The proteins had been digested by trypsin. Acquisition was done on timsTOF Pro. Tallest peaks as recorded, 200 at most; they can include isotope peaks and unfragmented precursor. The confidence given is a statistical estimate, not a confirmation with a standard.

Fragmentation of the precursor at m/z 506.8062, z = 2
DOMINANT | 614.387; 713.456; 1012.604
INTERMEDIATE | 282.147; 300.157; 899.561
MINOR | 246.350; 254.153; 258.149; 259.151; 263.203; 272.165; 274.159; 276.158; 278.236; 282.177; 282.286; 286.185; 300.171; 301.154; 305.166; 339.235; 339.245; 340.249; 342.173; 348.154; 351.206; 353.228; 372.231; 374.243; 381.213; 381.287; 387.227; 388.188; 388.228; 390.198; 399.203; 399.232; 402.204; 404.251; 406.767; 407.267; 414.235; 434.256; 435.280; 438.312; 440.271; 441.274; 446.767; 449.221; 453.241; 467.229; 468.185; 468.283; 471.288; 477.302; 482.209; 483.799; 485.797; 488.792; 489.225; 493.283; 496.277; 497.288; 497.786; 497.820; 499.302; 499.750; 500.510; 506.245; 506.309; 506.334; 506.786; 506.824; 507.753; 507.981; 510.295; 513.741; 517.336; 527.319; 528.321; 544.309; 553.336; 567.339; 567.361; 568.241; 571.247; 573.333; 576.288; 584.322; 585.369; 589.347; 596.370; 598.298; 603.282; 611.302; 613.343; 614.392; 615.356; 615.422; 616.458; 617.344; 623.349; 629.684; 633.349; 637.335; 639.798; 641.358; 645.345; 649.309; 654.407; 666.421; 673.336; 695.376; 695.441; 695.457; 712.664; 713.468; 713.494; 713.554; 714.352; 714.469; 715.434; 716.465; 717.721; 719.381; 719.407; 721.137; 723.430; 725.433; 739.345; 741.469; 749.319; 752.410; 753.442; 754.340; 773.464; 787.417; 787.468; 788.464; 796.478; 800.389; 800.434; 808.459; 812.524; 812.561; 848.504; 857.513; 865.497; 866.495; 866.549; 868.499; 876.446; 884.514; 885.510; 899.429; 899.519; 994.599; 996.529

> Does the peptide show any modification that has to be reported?
Modified: yes (acetylation on the N-terminus).

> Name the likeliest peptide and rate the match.
(ac)-ASVVPLKEK
Match confidence: very high, 99%

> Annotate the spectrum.
276.158 = y2, 404.251 = y3, 517.336 = y4, 614.387 = y5, 713.456 = y6, 812.524 = y7, 406.767 = y7^2, 899.561 = y8, 300.157 = b3, 496.277 = b5, 258.149 = y2-18, 387.227 = y3-17, 596.370 = y5-18, 695.441 = y6-18, 441.274 = y8-18^2, 282.147 = b3-18, 381.213 = b4-18, 272.165 = a3, 468.283 = a5, 1012.604 = precursor, 438.312 = int. VPLK, 259.151 = y2-18 isotope